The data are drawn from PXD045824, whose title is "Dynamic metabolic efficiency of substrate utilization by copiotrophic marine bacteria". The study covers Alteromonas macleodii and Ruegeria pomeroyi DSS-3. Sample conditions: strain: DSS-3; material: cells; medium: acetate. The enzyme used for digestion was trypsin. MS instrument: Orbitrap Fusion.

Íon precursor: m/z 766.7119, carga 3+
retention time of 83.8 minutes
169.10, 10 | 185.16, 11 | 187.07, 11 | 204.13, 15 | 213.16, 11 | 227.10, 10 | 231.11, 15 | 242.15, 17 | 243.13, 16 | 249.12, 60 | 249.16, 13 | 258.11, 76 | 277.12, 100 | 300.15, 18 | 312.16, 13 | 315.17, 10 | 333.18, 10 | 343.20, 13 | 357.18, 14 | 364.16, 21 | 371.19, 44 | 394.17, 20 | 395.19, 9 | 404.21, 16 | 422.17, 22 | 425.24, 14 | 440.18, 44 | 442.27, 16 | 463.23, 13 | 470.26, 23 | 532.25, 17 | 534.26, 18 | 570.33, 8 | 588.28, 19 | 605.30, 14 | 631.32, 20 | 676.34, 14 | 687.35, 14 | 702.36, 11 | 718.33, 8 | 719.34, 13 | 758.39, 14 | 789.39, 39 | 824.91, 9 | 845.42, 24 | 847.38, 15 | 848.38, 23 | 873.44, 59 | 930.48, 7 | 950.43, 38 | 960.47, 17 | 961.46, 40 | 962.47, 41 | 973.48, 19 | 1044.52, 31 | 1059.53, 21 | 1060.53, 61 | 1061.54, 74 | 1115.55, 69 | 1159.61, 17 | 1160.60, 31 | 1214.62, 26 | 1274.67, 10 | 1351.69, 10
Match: EFYIPAPEHVAAQSAVNNQGR (99%)
Modifications: none
Monoisotopic mass: 2297.1189 Da
Mass error: -2.2 ppm
Bond coverage: 14 of 20
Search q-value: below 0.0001
Protein match: Flavin-dependent thymidylate synthase (thyX, Q5LTY7)
Order taken from the database: E1-F2, P7-E8, N17-R21
Explained peaks:
169.10, 10 <int(PA)> | 185.16, 11 <?> | 187.07, 11 <?> | 204.13, 15 <?> | 213.16, 11 <?> | 227.10, 10 <int(PE)> | 231.11, 15 <?> | 242.15, 17 <int(VAA)> | 243.13, 16 <?> | 249.12, 60 <a(2)> | 249.16, 13 <?> | 258.11, 76 <?> | 277.12, 100 <b(2)> | 300.15, 18 <?> | 312.16, 13 <?> | 315.17, 10 <?> | 333.18, 10 <?> | 343.20, 13 <?> | 357.18, 14 <?> | 364.16, 21 <int(PEH)> | 371.19, 44 <?> | 394.17, 20 <?> | 395.19, 9 <int(PAPE)> | 404.21, 16 <?> | 422.17, 22 <b(3)-18> | 425.24, 14 <?> | 440.18, 44 <b(3)> | 442.27, 16 <?> | 463.23, 13 <int(PEHV)> | 470.26, 23 <?> | 532.25, 17 <int(PAPEH)> | 534.26, 18 <int(PEHVA)> | 570.33, 8 <?> | 588.28, 19 <y(5)> | 605.30, 14 <int(PEHVAA)> | 631.32, 20 <int(PAPEHV)> | 676.34, 14 <y(13)(2+)> | 687.35, 14 <y(6)> | 702.36, 11 <?> | 718.33, 8 <?> | 719.34, 13 <?> | 758.39, 14 <y(7)> | 789.39, 39 <y(15)(2+)> | 824.91, 9 <y(16)(2+)> | 845.42, 24 <y(8)> | 847.38, 15 <?> | 848.38, 23 <?> | 873.44, 59 <y(17)(2+)> | 930.48, 7 <?> | 950.43, 38 <?> | 960.47, 17 <?> | 961.46, 40 <b(18)-17(2+)> | 962.47, 41 <?> | 973.48, 19 <y(9)> | 1044.52, 31 <y(10)> | 1059.53, 21 <?> | 1060.53, 61 <?> | 1061.54, 74 <?> | 1115.55, 69 <y(11)> | 1159.61, 17 <?> | 1160.60, 31 <?> | 1214.62, 26 <y(12)> | 1274.67, 10 <?> | 1351.69, 10 <y(13)>